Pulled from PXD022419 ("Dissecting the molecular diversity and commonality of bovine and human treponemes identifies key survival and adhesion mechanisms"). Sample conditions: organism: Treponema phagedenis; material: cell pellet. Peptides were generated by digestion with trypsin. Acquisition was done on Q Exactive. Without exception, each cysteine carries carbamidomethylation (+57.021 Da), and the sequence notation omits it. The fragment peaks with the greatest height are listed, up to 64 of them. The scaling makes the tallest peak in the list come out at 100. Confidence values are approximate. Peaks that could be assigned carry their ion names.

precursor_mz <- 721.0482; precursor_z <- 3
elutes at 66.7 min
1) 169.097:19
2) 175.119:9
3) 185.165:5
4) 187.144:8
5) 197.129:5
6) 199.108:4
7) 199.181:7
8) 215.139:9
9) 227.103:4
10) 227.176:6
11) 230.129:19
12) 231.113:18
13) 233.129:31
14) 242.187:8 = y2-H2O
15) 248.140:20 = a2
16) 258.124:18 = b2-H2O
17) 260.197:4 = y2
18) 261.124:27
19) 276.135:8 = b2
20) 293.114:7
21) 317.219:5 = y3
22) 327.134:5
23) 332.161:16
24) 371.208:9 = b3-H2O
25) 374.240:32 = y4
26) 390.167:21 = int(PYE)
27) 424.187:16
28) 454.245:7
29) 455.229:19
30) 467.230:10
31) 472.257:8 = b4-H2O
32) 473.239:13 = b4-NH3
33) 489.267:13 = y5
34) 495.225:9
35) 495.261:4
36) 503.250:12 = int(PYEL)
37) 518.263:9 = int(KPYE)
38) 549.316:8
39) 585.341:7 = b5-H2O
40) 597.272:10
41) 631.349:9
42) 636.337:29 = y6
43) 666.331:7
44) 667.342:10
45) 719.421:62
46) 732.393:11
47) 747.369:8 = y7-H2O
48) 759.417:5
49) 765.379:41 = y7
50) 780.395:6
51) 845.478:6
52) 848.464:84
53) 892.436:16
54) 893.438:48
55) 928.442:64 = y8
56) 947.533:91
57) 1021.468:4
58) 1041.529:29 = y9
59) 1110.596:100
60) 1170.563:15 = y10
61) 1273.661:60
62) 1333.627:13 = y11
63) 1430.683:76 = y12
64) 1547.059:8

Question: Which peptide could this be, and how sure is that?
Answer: QFITLKPYELYEFDGGIK
Confidence: 99%
Also possible: n/a

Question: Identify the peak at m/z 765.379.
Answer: The m/z 765.379 peak is y7, meaning the last 7 residues (EFDGGIK), charge 1+.

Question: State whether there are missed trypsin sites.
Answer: It has none.